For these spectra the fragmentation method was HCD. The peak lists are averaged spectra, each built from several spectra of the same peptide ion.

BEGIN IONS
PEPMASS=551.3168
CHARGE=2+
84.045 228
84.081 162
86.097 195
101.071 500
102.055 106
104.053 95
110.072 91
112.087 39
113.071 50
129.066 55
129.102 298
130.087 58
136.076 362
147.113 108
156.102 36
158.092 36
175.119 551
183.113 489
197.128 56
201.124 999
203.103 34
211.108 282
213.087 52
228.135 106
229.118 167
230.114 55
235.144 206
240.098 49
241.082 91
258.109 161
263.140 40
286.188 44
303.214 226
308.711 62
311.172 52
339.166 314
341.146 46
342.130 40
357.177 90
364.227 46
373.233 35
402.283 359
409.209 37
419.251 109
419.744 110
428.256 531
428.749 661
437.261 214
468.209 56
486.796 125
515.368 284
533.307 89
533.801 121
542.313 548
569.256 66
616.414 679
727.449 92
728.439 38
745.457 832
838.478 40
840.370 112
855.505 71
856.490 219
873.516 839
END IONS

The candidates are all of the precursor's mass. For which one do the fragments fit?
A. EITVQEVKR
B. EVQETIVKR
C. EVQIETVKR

B, which is EVQETIVKR. b and y ions matched: 4 for A, 13 for B and 10 for C.

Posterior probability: 99%
Peak labels: 175.119 y1 | 303.214 y2 | 402.283 y3 | 515.368 y4 | 616.414 y5 | 308.711 y5++ | 745.457 y6 | 373.233 y6++ | 873.516 y7 | 437.261 y7++ | 486.796 y8++ | 229.118 b2 | 357.177 b3 | 158.092 y1-NH3 | 286.188 y2-NH3 | 727.449 y6-H2O | 364.227 y6-H2O++ | 855.505 y7-H2O | 856.490 y7-NH3 | 428.256 y7-H2O++ | 428.749 y7-NH3++ | 211.108 b2-H2O | 339.166 b3-H2O | 468.209 b4-H2O | 569.256 b5-H2O | 102.055 a1 | 201.124 a2 | 542.313 prec-H2O++ | 228.135 int(VQ) | 230.114 int(QE-CO) | 240.098 int(QE-H2O) | 258.109 int(QE) | 84.045 imm E-H2O | 84.081 imm K-NH3 | 86.097 imm L/I | 101.071 imm Q | 112.087 imm R-NH3